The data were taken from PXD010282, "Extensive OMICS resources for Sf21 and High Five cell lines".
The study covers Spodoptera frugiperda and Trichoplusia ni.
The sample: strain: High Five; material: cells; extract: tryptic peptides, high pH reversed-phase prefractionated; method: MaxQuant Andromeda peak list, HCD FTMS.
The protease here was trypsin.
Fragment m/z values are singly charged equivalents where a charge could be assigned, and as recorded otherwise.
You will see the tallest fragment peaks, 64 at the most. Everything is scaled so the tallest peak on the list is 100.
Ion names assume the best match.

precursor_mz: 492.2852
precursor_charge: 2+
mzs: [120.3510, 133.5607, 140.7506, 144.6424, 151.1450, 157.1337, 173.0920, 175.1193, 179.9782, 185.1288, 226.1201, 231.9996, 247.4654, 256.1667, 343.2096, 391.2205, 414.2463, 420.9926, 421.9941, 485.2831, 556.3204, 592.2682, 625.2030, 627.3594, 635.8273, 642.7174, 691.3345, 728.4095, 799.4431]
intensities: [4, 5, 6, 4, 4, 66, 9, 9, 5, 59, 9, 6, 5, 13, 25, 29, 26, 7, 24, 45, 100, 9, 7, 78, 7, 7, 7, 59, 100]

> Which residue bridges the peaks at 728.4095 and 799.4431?
The spacing comes out at 71.0336. That corresponds to alanine (A), residue mass 71.0371.

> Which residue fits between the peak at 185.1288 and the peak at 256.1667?
They sit 71.0379 apart, and that matches alanine (A) (residue mass 71.0371).

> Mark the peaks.
y1 +R	175.1193
y3 +PA	343.2096
y4 +A	414.2463
y5 +A	485.2831
y6 +A	556.3204
y7 +A	627.3594
y8 +T	728.4095
y9 +A	799.4431
b2 +AL	185.1288
b3 +A	256.1667
y9-H2O 2+	391.2205
a2	157.1337
int AT	173.0920

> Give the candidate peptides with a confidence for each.
ALATAAAAPAR
Match confidence: 99%